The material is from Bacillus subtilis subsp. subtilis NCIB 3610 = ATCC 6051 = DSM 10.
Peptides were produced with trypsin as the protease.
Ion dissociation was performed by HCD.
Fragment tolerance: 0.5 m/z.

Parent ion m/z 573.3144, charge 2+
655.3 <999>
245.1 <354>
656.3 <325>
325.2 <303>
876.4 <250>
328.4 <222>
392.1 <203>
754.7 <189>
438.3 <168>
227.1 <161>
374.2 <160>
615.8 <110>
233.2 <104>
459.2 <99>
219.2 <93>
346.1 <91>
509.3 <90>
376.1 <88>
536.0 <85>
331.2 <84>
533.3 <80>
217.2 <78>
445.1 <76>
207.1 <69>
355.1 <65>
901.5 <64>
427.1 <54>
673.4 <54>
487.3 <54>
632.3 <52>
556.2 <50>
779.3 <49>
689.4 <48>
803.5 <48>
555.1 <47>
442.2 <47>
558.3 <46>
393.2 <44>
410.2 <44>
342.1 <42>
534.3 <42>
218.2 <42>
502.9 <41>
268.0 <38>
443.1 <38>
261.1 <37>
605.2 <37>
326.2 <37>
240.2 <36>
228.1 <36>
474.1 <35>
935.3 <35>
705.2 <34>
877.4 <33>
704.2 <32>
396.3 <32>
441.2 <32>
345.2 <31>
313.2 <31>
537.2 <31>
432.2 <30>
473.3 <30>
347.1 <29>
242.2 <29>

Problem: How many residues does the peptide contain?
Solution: It has 10 residues.

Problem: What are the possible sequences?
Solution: EDFVPVQIAK
Conf.: 99%

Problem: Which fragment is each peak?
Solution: y2 at 218.2, y3 at 331.2, y4 at 459.2, y5 at 558.3, y6 at 655.3, y6 2+ at 328.4, y8 at 901.5, b2 at 245.1, b3 at 392.1, b2-H2O at 227.1, b3-H2O at 374.2, b4-H2O at 473.3, a2 at 217.2, b3 M+1 at 393.2, y6 M+1 at 656.3